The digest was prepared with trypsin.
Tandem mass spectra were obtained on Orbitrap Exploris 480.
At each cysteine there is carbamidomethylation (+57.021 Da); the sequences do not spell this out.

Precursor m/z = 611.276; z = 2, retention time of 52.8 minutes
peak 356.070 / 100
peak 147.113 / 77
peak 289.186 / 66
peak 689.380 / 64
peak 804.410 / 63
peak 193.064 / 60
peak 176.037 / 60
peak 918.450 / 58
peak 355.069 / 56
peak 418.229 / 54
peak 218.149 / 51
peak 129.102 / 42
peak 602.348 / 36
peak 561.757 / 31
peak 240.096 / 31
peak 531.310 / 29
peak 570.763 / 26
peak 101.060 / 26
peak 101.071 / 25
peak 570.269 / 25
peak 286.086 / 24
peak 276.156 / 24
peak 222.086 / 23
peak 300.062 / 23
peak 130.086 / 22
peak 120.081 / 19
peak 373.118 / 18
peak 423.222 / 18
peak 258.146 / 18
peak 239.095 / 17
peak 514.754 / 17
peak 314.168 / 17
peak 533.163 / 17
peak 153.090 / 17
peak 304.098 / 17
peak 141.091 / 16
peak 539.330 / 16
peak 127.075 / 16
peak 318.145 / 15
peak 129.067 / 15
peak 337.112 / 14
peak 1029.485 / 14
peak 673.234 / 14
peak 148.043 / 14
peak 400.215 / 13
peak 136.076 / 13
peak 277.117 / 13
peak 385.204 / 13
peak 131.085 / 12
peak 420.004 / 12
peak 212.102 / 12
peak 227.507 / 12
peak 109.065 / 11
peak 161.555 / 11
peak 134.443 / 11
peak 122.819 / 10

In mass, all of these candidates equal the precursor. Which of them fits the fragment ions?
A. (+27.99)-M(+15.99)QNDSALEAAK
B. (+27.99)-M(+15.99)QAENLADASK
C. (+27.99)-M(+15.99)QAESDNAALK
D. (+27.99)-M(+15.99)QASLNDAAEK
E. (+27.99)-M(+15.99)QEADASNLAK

Option: A; peptide: (+27.99)-M(+15.99)QNDSALEAAK.

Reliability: 90%
Peaks accounted for: [(147.113, "y1"), (289.186, "y3"), (689.380, "y7"), (804.410, "y8"), (176.037, "b1"), (918.450, "y9"), (418.229, "y4"), (218.149, "y2"), (129.102, "y1-H2O"), (602.348, "y6"), (240.096, "b2-CH4SO"), (531.310, "y5"), (101.071, "immonium Q"), (286.086, "b2-H2O"), (130.086, "y1-NH3"), (514.754, "y10-H2O²⁺"), (314.168, "internal-ALE"), (533.163, "b4"), (304.098, "b2"), (1029.485, "y10-NH3"), (148.043, "a1"), (400.215, "y4-H2O")]